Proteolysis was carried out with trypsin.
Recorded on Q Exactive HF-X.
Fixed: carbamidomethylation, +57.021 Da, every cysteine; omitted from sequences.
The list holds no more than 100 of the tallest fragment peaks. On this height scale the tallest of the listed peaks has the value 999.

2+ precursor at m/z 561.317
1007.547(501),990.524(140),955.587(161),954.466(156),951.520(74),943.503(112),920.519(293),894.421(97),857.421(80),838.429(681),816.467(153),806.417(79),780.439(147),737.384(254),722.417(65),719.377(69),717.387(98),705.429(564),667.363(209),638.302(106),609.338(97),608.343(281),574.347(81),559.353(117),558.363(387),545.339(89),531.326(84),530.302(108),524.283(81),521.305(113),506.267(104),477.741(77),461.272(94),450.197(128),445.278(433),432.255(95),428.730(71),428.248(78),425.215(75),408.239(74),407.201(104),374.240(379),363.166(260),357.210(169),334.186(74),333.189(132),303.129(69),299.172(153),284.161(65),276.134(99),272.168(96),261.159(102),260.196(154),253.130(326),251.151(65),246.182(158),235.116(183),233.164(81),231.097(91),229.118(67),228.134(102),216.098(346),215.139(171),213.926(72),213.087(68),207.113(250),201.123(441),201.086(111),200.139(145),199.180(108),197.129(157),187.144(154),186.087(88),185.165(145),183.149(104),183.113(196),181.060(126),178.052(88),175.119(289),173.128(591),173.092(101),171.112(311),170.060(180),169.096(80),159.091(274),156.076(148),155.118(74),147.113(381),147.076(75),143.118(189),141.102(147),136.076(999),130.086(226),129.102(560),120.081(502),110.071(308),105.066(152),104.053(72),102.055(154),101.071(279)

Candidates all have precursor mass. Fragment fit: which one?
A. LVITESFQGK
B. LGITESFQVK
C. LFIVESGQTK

B.

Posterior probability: 0.90
Peak annotations: 101.07 [imm(Q)]; 102.06 [imm(E)]; 120.08 [imm(F)]; 129.10 [y(1)-H2O]; 130.09 [y(1)-NH3]; 143.12 [a(2)]; 147.11 [y(1)]; 171.11 [b(2)]; 246.18 [y(2)]; 357.21 [y(3)-NH3]; 363.17 [internal SFQ]; 374.24 [y(3)]; 521.31 [y(4)]; 608.34 [y(5)]; 719.38 [y(6)-H2O]; 737.38 [y(6)]; 838.43 [y(7)]; 951.52 [y(8)]; 990.52 [y(9)-H2O]